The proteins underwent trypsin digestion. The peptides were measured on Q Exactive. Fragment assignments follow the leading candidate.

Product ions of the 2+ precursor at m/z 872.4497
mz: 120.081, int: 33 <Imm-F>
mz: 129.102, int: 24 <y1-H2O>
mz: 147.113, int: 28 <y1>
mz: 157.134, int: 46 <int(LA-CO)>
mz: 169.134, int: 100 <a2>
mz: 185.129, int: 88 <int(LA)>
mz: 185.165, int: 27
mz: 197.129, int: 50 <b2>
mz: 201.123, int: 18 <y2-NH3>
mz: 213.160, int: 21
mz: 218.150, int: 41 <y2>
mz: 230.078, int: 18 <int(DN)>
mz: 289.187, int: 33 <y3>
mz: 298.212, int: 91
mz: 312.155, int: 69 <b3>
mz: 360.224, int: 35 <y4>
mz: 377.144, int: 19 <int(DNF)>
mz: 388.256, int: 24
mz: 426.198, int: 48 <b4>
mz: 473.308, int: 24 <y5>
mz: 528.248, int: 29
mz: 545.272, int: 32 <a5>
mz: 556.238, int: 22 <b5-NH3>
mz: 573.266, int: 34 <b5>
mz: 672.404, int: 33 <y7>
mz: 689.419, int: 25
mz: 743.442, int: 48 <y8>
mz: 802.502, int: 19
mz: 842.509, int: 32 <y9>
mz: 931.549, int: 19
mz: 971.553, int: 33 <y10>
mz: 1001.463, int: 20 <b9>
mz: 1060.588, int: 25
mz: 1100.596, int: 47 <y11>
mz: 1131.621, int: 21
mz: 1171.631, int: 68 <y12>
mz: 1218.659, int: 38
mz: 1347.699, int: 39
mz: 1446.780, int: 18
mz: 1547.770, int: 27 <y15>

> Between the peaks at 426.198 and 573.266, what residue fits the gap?
gap=147.068; residue=phenylalanine (F); residue mass=147.068

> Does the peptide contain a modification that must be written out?
No, none to report.

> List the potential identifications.
PVDNFAEEVAAQLAAAK
Confidence in the match: 0.99

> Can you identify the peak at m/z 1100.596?
m/z 1100.596 is labelled y11, which refers to the last 11 residues (EEVAAQLAAAK), charge 1+.

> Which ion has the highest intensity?
The peak at m/z 169.134 belongs to a2, i.e. the first 2 residues (PV), charge 1+, minus CO.